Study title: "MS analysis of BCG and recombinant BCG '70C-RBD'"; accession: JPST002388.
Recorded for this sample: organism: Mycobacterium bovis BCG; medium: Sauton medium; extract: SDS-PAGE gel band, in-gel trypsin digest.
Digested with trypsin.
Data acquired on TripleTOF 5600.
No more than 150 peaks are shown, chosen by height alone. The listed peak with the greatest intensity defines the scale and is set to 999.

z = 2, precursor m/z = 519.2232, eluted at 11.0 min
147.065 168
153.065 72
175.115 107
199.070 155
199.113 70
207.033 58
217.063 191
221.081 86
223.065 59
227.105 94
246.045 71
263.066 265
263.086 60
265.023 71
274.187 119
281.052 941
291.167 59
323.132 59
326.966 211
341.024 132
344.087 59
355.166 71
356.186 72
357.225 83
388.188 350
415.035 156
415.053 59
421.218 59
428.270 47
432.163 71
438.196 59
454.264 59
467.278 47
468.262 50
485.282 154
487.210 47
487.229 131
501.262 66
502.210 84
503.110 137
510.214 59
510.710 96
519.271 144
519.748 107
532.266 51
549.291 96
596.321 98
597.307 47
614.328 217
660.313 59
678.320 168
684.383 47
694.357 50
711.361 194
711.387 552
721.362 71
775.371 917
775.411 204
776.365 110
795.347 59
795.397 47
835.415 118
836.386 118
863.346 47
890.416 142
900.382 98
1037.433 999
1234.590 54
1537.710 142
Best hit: M[Oxidation]DPEQM[Oxidation]VR - near certain
Modified residues: oxidation on M1 and oxidation on M6 | Formula: C40H68N12O16S2 | Precursor neutral mass: 1036.432 Da
Assignments: 175.115 y1, 274.187 y2, 421.218 y3, 549.291 y4, 678.320 y5, 775.371 y6, 388.188 y6^2+, 890.416 y7, 263.066 b2, 357.225 y3-CH4SO, 485.282 y4-CH4SO, 660.313 y5-H2O, 199.070 b2-CH4SO, 510.214 precursor-H2O^2+, 510.710 precursor-NH3^2+, 1037.433 precursor